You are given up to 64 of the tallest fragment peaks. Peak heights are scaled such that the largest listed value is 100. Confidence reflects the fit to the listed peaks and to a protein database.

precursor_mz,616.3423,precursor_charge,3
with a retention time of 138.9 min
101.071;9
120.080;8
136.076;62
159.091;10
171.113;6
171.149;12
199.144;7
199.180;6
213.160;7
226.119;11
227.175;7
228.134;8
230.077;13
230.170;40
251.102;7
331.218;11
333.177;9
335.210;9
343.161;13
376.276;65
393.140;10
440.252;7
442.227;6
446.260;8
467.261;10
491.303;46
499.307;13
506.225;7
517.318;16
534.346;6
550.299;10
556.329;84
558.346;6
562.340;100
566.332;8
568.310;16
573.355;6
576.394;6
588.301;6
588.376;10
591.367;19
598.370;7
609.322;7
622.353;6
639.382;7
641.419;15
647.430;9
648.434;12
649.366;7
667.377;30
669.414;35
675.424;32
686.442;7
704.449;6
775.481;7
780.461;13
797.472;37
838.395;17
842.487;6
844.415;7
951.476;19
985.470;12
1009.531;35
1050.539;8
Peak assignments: y1 at 376.276, y2 at 491.303, y3 at 562.340, y4 at 675.424, b5 at 440.252, b6 at 568.310, b7 at 667.377, b8 at 780.461, b10 at 1009.531, y7-17 at 1050.539, b6-18 at 550.299, b7-18 at 649.366, a2 at 171.113, a7 at 639.382, internal VL at 213.160, internal PAG at 226.119, internal QV at 228.134, internal ND at 230.077, internal LND at 343.161, internal NDY at 393.140, internal VLND at 442.227, internal PAGLQ at 467.261, internal LNDY at 506.225, internal PAGLQV at 566.332, immonium Q at 101.071, immonium Y at 136.076, cleaved tag at 230.170
Putative peptide: TPAGLQVLNDYLADK(tmt) 99%
Mass error: +0.6 ppm | Explained intensity: 55% | Bond coverage: 9 of 14 | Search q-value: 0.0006 | Protein: Elongation factor 1-beta (EEF1B2, A0ABI7ZC41) | Organism: Felis catus | Residues whose order the peaks leave open: T1-L5, N9-D10

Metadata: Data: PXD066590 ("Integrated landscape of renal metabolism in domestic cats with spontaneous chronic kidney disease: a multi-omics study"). The biological source of the sample is Felis catus. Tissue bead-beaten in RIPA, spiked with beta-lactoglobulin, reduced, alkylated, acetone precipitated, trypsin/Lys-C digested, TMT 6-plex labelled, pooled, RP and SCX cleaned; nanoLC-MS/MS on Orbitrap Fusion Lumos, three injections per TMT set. Experimental condition: material: kidney medulla. Digestion: trypsin. Which instrument? Orbitrap Fusion Lumos.